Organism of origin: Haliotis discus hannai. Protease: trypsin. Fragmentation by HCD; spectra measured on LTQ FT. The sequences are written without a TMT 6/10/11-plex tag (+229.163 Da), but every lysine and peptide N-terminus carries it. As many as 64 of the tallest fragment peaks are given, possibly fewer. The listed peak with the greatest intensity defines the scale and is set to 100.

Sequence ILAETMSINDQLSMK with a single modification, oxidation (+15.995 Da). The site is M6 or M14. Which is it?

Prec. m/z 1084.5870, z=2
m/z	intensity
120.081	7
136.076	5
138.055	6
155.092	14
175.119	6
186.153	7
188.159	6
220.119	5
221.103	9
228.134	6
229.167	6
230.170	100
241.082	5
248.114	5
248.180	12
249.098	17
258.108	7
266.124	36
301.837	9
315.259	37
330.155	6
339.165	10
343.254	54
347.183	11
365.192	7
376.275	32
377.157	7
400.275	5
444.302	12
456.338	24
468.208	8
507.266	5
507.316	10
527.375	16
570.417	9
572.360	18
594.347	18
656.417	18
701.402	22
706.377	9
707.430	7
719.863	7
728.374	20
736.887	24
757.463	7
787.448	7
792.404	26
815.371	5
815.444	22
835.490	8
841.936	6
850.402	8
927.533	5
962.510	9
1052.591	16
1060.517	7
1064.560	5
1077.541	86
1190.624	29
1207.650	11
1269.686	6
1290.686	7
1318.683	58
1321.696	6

M6, not M14, is consistent with y_2 at 507.316, y_3 at 594.347 and y_5 at 835.490. Site = M6; peptide = ILAETM(+15.99)SINDQLSMK.

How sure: high
Marked peaks: tag ion 230.170 | a_1 315.259 | b_1 343.254 | y_1 376.275 | b_2 456.338 | y_2 507.316 | b_3 527.375 | y_3 594.347 | b_4 656.417 | y_4 707.430 | b_5 757.463 | y_5 835.490 | b_7-64 927.533 | precursor-64^2+ 1052.591 | y_7 1064.560 | b_10-64 1269.686